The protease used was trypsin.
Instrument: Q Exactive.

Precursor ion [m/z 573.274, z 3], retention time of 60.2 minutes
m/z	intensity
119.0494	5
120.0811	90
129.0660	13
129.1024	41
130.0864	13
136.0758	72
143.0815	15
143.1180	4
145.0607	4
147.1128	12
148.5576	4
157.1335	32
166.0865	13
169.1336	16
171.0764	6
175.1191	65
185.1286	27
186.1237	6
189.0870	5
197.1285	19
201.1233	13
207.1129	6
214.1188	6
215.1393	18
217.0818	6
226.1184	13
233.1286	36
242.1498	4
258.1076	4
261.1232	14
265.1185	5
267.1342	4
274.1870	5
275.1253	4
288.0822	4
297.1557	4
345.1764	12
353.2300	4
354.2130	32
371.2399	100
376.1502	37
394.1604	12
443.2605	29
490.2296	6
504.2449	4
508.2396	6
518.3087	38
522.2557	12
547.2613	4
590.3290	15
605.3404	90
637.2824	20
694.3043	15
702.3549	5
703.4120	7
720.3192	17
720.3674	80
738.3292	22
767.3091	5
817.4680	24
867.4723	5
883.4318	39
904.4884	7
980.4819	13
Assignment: TDKYETPYDSFPVR
How sure: 99%
Other contenders: none close
Chemical formula: C78H112N18O26
Calculated mass: 1716.7995 Da
Bonds covered: 12 of 13
Neutral mass: 1716.800 Da
Residues the ladder does not order: T1-D2
Identified fragments: {"120.0811": "immonium F", "136.0758": "immonium Y", "169.1336": "int(PV-CO)", "175.1191": "y1", "186.1237": "y3²⁺", "189.0870": "a2", "197.1285": "int(PV)", "217.0818": "b2", "233.1286": "int(PY-CO)", "261.1232": "int(PY)", "274.1870": "y2", "345.1764": "b3", "353.2300": "y3-H2O", "354.2130": "y3-NH3", "371.2399": "y3", "376.1502": "int(PYD)", "394.1604": "int(YET)", "490.2296": "b4-H2O", "508.2396": "b4", "518.3087": "y4", "522.2557": "int(KYET)", "605.3404": "y5", "637.2824": "b5", "702.3549": "y6-H2O", "720.3192": "b6-H2O", "720.3674": "y6", "738.3292": "b6", "883.4318": "y7", "980.4819": "y8"}